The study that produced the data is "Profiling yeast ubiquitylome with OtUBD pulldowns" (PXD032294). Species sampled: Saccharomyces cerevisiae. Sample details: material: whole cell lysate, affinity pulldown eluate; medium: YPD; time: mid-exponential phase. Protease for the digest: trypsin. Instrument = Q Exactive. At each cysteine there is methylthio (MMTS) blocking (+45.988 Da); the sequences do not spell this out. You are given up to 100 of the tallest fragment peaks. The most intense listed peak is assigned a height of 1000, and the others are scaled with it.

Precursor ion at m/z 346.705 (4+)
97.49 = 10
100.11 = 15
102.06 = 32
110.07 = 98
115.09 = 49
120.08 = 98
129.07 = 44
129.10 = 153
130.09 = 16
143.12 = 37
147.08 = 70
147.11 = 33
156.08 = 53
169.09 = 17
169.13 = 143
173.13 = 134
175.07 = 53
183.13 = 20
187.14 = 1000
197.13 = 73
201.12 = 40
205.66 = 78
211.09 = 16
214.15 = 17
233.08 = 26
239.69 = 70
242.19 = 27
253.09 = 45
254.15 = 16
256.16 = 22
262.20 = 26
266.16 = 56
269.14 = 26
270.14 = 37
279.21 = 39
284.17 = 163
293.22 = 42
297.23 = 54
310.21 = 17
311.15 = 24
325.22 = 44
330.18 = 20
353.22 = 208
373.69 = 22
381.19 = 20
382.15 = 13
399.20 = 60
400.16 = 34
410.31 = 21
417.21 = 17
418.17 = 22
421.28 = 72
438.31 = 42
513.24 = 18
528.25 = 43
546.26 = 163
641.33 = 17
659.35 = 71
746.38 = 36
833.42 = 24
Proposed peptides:
1) LKPVISSLFDHK | 0.99
Formula: C65H106N16O17
Share of listed intensity explained: 35%
Backbone bonds with an ion: 9 of 11
Protein's organism: Saccharomyces cerevisiae
Measured neutral mass: 1382.791 Da
Residues the ladder does not order: L1-K2, P3-V4
Ions assigned:
147.11  y1
284.17  y2
399.20  y3
546.26  y4
659.35  y5
330.18  y5^2+
746.38  y6
373.69  y6^2+
833.42  y7
417.21  y7^2+
242.19  b2
438.31  b4
129.10  y1-H2O
130.09  y1-NH3
266.16  y2-H2O
381.19  y3-H2O
528.25  y4-H2O
641.33  y5-H2O
421.28  b4-NH3
410.31  a4
310.21  internal-PVI
325.22  internal-KPV
400.16  internal-FDH
513.24  internal-LFDH
110.07  immonium H
120.08  immonium F